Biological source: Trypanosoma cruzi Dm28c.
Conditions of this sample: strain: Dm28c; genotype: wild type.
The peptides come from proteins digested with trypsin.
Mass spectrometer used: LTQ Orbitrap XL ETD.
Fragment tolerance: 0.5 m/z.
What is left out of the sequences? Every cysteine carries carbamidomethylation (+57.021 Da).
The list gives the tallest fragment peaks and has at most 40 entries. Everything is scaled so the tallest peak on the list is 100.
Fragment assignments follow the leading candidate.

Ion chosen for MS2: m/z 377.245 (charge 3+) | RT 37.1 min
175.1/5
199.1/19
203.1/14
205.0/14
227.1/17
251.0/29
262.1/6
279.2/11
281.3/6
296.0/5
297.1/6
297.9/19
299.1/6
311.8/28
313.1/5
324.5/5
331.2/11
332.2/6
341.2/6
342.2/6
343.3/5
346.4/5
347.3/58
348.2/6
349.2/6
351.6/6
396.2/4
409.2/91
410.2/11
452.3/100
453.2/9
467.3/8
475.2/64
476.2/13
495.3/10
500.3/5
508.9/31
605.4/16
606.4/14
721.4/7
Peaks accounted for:
y1 +R 175.1
y3 +PH 409.2
y3²⁺ 205.0
y5 +PV 605.4
y8²⁺ +GKL 452.3
y9²⁺ +L 508.9
b2 +LL 227.1
b6²⁺ 311.8
b7 +V 721.4
a2 199.1
y3 iso1 410.2
Likeliest peptide: LLGKLPVPHR, 50%; LIGKLPVPHR, 50%
The I/L forms fit the peaks equally well.
Precursor neutral mass: 1128.713 Da